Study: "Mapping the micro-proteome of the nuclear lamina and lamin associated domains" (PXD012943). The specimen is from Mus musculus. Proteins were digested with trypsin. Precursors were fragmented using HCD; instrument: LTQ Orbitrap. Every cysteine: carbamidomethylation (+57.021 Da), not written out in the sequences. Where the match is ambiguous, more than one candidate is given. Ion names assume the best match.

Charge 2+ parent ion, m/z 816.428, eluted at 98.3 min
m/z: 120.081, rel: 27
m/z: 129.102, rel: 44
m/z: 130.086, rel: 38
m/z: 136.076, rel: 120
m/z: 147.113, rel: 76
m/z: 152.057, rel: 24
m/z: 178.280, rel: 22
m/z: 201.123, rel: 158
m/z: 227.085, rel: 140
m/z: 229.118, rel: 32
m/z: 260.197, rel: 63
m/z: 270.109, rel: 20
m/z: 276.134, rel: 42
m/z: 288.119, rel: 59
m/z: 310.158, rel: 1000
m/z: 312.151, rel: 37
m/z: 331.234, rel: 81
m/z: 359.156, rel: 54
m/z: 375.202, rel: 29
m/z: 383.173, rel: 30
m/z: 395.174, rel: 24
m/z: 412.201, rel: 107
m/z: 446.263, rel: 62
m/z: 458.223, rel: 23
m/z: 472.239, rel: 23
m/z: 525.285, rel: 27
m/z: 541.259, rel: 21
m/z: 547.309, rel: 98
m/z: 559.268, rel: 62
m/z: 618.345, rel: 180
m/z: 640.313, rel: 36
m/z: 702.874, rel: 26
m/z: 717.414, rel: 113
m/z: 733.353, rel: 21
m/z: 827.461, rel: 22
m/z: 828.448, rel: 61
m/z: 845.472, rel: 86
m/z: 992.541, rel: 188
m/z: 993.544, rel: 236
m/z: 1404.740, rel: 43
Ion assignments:
147.113,y1
260.197,y2
331.234,y3
446.263,y4
547.309,y5
618.345,y6
717.414,y7
845.472,y8
992.541,y9
229.118,b2
640.313,b4
458.223,b6^2
129.102,y1-H2O
130.086,y1-NH3
827.461,y8-H2O
828.448,y8-NH3
201.123,a2
270.109,internal ATD-H2O
288.119,internal ATD
359.156,internal ATDA
375.202,internal FQV
525.285,internal LGK(+226.08)
559.268,internal GK(+226.08)F
120.081,imm F
993.544,y9 iso1
Putative peptide: DLGK(+226.08)FQVATDALK
Conf.: 0.90
Alternatives: none
Modifications: biotinylation on K4; Monoisotopic mass: 1630.8389 Da; Backbone bonds with an ion: 10 of 12; From protein: Nuclear mitotic apparatus protein 1 (Numa1, E9Q7G0)